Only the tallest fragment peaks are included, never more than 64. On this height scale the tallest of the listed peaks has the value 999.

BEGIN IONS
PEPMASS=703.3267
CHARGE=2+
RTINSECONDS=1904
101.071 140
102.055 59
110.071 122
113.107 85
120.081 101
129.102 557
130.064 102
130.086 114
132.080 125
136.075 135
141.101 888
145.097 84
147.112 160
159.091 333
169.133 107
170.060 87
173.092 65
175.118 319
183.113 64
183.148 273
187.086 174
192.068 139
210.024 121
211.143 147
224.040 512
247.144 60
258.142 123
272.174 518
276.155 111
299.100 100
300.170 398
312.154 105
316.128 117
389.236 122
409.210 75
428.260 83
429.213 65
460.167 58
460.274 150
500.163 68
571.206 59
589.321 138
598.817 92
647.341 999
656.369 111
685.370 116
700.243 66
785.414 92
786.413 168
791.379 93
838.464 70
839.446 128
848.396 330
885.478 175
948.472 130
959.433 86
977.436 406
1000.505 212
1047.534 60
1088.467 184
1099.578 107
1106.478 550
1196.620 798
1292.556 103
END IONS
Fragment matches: 147.112 -> y1 +K, 276.155 -> y2 +E, 389.236 -> y3 +L, 460.274 -> y4 +A, 589.321 -> y5 +E, 791.379 -> y7 +SD, 848.396 -> y8 +G, 977.436 -> y9 +E, 1106.478 -> y10 +E, 1292.556 -> y11 +W, 300.170 -> b2 +IW, 429.213 -> b3 +E, 129.102 -> y1-H2O, 130.086 -> y1-NH3, 258.142 -> y2-H2O, 959.433 -> y9-H2O, 1088.467 -> y10-H2O, 272.174 -> a2, 102.055 -> E immonium, 159.091 -> W immonium
Rank 1: IWEEGSDEALEK
Probability correct: 0.99
Monoisotopic mass: 1404.6409 Da; Precursor error: -1.5 ppm; Cleavages seen: 10 of 11; Order taken from the database: S6-D7

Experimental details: The sample was digested using trypsin. MS/MS acquired on Q Exactive HF.